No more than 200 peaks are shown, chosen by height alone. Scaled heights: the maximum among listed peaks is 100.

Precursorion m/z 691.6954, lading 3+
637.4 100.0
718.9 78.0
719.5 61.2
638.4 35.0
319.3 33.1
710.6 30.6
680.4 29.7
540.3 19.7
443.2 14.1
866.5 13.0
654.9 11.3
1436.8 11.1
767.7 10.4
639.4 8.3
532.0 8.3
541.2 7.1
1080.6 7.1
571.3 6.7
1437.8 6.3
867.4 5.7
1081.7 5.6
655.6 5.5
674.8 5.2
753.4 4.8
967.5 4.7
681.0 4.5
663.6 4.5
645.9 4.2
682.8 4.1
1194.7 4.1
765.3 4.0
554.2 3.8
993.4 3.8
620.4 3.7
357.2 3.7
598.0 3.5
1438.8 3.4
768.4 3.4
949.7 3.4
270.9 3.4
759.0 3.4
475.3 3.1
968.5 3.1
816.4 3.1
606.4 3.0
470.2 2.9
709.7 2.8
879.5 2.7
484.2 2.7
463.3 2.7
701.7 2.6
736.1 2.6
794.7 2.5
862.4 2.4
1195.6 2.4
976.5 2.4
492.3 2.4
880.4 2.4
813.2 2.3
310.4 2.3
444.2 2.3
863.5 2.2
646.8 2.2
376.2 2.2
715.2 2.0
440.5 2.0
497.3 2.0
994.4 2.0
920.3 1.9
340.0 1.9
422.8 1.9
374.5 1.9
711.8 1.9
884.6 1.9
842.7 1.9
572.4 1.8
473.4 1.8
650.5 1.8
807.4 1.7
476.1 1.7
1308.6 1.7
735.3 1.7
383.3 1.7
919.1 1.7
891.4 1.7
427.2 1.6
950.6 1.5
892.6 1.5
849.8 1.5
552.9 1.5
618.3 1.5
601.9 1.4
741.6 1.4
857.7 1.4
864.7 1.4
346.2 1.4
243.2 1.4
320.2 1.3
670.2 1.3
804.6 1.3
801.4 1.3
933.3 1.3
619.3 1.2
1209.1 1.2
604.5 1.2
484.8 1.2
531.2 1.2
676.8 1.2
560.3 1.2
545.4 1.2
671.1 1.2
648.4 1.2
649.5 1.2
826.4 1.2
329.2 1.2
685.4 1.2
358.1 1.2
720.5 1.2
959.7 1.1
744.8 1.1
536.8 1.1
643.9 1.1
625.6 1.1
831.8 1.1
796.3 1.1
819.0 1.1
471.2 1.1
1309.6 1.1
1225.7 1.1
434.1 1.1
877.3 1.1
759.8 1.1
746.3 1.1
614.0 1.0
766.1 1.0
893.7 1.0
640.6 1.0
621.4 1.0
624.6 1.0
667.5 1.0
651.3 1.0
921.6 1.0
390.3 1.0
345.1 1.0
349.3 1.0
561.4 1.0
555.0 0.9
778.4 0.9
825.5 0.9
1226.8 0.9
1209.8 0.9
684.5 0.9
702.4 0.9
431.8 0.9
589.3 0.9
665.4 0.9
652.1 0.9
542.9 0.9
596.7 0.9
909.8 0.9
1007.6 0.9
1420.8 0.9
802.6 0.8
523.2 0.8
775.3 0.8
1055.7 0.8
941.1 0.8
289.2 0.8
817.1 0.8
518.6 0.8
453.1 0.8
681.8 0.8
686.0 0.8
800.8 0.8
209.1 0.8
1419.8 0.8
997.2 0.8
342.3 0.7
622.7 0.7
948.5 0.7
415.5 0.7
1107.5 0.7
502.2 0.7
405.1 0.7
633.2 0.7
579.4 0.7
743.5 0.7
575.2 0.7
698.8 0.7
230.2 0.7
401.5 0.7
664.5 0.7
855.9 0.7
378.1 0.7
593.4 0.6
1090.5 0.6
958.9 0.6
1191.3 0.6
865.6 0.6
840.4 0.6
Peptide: [TMT6plex]-DFNFLTLNNQPPPGNR
Match probability: 0.99
Mods: a TMT 6/10/11-plex tag on the N-terminus | Share of listed intensity explained: 53% | Bond coverage: 11 of 15 | Protein's organism: Homo sapiens | Neutral mass: 2072.064 Da
Fragment ions: y6^2 at 319.3, y4 at 443.2, y4 iso1 at 444.2, b2 at 492.3, b7-H2O^2 at 532.0, y5 at 540.3, y5 iso1 at 541.2, b8^2 at 598.0, b3 at 606.4, y6-NH3 at 620.4, y6-NH3 iso1 at 621.4, y6 at 637.4, y6 iso1 at 638.4, b9-H2O^2 at 645.9, b9^2 at 654.9, b10^2 at 718.9, b4 at 753.4, y7 at 765.3, y7 iso1 at 766.1, b11^2 at 767.7, y8-NH3 at 862.4, b5 at 866.5, b5 iso1 at 867.4, y8 at 879.5, b6 at 967.5, b6 iso1 at 968.5, y9-NH3 at 976.5, y9 at 993.4, y9 iso1 at 994.4, b7 at 1080.6, b7 iso1 at 1081.7, b8 at 1194.7, b8 iso1 at 1195.6, b10 at 1436.8, b10 iso1 at 1437.8

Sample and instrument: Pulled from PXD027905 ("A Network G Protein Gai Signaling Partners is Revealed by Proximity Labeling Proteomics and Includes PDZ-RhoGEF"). Source organism: Homo sapiens. Protease used: trypsin. Acquisition details: instrument Orbitrap Fusion, fragmentation CID. The fragment scans are low resolution (about ±0.5 m/z).